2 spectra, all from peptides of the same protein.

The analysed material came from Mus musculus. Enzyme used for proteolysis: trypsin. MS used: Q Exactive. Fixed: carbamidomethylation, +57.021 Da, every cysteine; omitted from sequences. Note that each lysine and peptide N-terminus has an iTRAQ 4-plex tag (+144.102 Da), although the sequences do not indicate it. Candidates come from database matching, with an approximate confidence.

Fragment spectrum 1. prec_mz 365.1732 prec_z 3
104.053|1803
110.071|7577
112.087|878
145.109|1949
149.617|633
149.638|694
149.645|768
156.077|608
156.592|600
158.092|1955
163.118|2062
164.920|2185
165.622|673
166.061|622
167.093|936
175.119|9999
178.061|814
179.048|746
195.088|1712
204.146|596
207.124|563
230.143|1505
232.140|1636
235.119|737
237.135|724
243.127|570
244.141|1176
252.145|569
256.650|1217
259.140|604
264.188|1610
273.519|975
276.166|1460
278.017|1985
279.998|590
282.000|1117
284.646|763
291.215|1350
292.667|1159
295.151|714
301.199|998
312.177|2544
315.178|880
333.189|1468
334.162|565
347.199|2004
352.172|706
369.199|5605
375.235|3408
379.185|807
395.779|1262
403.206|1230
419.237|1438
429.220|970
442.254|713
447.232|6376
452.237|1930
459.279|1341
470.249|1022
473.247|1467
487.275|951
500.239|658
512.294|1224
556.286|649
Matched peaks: y1 +R (175.119), y2 +H (312.177), y2²⁺ (156.592), y3 +G (369.199), y4 +M (500.239), b1 +S (232.140), b2 +T (333.189), b3 +N (447.232), y1-NH3 (158.092), y2-NH3 (295.151), y3-NH3 (352.172), b2-H2O (315.178), b3-H2O (429.220), a1 (204.146), a3 (419.237), int. GH-CO (167.093), int. GH (195.088), M immonium (104.053), H immonium (110.071), R-NH3 immonium (112.087), cleaved tag (145.109)
Best match: STNM(+15.99)MGHR (0.85); else STNMM(+15.99)GHR (0.05)
Localization is not certain.

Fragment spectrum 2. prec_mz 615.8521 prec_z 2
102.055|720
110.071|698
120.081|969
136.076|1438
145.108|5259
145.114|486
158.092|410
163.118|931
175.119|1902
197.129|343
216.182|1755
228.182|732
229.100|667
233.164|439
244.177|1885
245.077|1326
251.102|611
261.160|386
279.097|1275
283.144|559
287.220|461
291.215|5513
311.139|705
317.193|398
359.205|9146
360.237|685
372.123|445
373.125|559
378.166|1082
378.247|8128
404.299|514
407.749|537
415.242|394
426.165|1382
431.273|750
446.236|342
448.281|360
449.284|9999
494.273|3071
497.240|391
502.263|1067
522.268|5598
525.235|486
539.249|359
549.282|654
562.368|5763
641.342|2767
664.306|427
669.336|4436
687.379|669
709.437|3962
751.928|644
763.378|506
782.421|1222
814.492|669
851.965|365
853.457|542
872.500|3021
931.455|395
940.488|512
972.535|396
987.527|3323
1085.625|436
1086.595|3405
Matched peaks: y1 +K (291.215), y2 +S (378.247), y3 +A (449.284), y4 +I (562.368), y5 +F (709.437), y6 +Y (872.500), y7 +D (987.527), b1 +V (244.177), b2 +D (359.205), b3 +Y (522.268), b4 +F (669.336), b5 +I (782.421), b6 +A (853.457), b7 +S (940.488), y2-H2O (360.237), y3-H2O (431.273), a1 (216.182), a4 (641.342), int. FI-CO (233.164), int. DY-CO (251.102), int. FI (261.160), int. DY (279.097), int. YF-CO (283.144), int. YF (311.139), int. DYF (426.165), int. DYFI (539.249), F immonium (120.081), Y immonium (136.076), cleaved tag (145.108)
Best match: VDYFIASK (0.99)

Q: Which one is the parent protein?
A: Translocation protein SEC62 (Sec62, Q8BU14).

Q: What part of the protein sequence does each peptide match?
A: STNMMGHR (36-43), VDYFIASK (44-51).

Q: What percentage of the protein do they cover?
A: 16 of 398 amino acid residues (4%).